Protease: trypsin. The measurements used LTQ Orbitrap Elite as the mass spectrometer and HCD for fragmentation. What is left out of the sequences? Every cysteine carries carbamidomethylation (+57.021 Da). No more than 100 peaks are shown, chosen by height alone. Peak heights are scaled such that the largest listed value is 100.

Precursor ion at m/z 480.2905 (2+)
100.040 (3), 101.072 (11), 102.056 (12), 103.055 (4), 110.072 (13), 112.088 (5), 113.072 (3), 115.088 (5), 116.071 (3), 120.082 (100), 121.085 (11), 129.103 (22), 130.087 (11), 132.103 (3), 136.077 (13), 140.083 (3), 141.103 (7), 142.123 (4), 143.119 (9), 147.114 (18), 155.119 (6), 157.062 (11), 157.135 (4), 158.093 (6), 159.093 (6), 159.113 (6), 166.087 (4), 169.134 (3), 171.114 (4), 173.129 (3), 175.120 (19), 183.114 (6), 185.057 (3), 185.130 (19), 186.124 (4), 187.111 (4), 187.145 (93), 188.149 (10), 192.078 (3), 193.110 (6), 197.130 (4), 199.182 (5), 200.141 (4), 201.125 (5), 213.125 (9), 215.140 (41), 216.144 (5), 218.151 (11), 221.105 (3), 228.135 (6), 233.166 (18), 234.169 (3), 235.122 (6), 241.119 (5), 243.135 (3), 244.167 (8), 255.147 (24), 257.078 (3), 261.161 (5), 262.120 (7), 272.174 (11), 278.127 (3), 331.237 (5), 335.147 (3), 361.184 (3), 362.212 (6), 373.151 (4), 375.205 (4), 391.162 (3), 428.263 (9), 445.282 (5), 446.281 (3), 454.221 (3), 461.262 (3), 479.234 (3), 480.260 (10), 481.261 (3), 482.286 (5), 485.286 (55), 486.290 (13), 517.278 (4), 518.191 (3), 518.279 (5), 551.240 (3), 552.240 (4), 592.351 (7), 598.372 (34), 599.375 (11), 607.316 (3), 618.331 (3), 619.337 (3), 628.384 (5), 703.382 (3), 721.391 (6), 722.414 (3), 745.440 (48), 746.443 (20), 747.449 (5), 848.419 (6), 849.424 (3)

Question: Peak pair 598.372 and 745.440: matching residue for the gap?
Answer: With a residue mass of 147.068, phenylalanine (F) matches the gap of 147.068.

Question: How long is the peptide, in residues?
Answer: A total of 9 residues.

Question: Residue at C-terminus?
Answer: R, that is, arginine.

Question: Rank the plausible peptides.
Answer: TLFLGGVPR (secure)

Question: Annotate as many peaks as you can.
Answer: 175.12 y1, 272.17 y2, 428.26 y4, 485.29 y5, 598.37 y6, 745.44 y7, 215.14 b2, 362.21 b3, 158.09 y1-NH3, 255.15 y2-NH3, 197.13 b2-H2O, 187.15 a2, 143.12 int LG-CO, 171.11 int LG, 228.14 int LGG, 233.17 int LF-CO, 261.16 int LF, 375.21 int FLGG, 112.09 imm(R-NH3), 120.08 imm(F), 121.09 imm(F) 13C, 188.15 a2 13C, 216.14 b2 13C, 234.17 int LF-CO 13C, 486.29 y5 13C, 599.38 y6 13C, 746.44 y7 13C, 747.45 y7 13C2

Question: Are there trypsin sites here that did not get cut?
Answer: No missed cleavages.

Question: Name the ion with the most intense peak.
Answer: Ion: imm(F). m/z: 120.082. Corresponds to the immonium ion of phenylalanine.

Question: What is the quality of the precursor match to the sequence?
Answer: The computed m/z is 480.2873; the error is therefore +6.7 ppm.

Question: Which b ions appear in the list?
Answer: b2 and b3.